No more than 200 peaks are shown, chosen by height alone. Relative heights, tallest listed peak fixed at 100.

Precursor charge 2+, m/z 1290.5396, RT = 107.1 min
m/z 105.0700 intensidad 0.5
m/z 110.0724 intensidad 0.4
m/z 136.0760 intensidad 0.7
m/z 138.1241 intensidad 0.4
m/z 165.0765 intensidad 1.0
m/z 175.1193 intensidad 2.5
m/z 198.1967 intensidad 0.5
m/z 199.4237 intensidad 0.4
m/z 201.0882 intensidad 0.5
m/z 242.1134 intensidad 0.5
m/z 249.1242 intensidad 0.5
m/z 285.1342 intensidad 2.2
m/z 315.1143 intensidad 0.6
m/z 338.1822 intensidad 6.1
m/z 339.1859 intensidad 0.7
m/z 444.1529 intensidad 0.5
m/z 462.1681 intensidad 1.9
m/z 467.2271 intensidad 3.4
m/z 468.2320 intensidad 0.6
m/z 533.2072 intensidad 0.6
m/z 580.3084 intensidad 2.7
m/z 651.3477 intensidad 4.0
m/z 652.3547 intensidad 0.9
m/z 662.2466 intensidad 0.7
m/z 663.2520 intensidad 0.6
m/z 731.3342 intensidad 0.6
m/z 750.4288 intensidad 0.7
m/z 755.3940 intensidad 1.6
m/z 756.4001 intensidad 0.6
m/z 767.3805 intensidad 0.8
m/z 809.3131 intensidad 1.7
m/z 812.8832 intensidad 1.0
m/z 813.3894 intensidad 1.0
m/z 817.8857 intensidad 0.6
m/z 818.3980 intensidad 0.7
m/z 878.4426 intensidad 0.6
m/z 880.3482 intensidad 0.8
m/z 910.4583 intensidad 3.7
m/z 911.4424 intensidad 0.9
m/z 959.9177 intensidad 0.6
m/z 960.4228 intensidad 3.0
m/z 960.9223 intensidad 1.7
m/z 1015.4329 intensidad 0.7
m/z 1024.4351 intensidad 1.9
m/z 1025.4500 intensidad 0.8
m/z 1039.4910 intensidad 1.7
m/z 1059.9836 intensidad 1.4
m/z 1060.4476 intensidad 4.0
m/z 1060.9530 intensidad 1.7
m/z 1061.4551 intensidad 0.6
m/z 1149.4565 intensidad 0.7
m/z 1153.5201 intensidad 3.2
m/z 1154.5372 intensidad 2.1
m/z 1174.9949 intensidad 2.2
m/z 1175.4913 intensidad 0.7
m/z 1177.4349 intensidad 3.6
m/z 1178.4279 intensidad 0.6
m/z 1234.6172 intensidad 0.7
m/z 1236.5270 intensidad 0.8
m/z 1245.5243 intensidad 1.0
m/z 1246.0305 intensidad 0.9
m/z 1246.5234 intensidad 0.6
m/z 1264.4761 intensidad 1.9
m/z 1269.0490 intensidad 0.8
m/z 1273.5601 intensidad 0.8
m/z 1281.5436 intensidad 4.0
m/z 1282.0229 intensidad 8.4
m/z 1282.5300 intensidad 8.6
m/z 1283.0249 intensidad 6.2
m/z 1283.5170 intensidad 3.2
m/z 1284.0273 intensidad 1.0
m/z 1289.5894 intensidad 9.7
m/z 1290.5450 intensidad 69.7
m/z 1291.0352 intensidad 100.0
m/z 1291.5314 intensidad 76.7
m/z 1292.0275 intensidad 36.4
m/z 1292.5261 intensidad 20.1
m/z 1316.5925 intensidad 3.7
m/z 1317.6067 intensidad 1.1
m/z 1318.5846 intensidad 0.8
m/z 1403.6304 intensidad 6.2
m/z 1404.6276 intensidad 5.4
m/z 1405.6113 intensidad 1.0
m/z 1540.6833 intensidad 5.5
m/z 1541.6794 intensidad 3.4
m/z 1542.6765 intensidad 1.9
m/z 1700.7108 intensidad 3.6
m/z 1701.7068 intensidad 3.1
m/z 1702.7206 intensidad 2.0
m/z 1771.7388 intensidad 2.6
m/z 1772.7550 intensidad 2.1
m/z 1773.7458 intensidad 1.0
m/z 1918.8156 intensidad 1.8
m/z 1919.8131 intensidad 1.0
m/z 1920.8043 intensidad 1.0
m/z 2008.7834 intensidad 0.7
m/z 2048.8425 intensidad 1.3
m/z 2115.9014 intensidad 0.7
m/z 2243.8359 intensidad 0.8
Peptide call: AC[+57.0215]TEAEFAC[+57.0215]HSYNEC[+57.0215]VALEYR
Estimated confidence: 0.99
PTMs: carbamidomethylation on C2, carbamidomethylation on C9 and carbamidomethylation on C15 | Calculated monoisotopic mass: 2579.0515 Da | Matched intensity: 26% | Bond coverage: 18 of 20 | Protein: Basement membrane-specific heparan sulfate proteoglycan core protein (HSPG2, P98160) | Residues: 198-218 | Stretches of unproven order: A1-C2, T3-E4
Peak annotations: {"175.1193": "y1", "338.1822": "y2", "467.2271": "y3", "580.3084": "y4", "651.3477": "y5", "750.4288": "y6", "910.4583": "y7", "1039.4910": "y8", "1153.5201": "y9", "1316.5925": "y10", "1403.6304": "y11", "1540.6833": "y12", "1700.7108": "y13", "1771.7388": "y14", "1918.8156": "y15", "959.9177": "y15^2", "1024.4351": "y16^2", "1174.9949": "y19^2", "462.1681": "b4", "533.2072": "b5", "662.2466": "b6", "809.3131": "b7", "880.3482": "b8", "1177.4349": "b10", "1264.4761": "b11", "1015.4329": "y16-18^2", "315.1143": "b3-18", "444.1529": "b4-18", "1281.5436": "precursor-18^2", "1282.0229": "precursor-17^2", "201.0882": "int EA", "110.0724": "imm. H", "136.0760": "imm. Y", "339.1859": "y2 isotope", "468.2320": "y3 isotope", "652.3547": "y5 isotope", "663.2520": "b6 isotope", "1175.4913": "y19^2 isotope", "1282.5300": "precursor-17^2 isotope", "1283.0249": "precursor-17^2 2nd isotope", "1283.5170": "precursor-17^2 3rd isotope", "1317.6067": "y10 isotope", "1404.6276": "y11 isotope", "1541.6794": "y12 isotope", "1542.6765": "y12 2nd isotope", "1701.7068": "y13 isotope", "1702.7206": "y13 2nd isotope", "1772.7550": "y14 isotope", "1773.7458": "y14 2nd isotope", "1919.8131": "y15 isotope", "1920.8043": "y15 2nd isotope"}

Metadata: The sample was sourced from Homo sapiens. Conditions of this sample: material: prostate tissue, FFPE radical prostatectomy; extract: whole cell protein extract, FASP digest; method: super-SILAC spike-in, SAX fractionation, Q Exactive. The digest was prepared with trypsin. Fragmentation = HCD.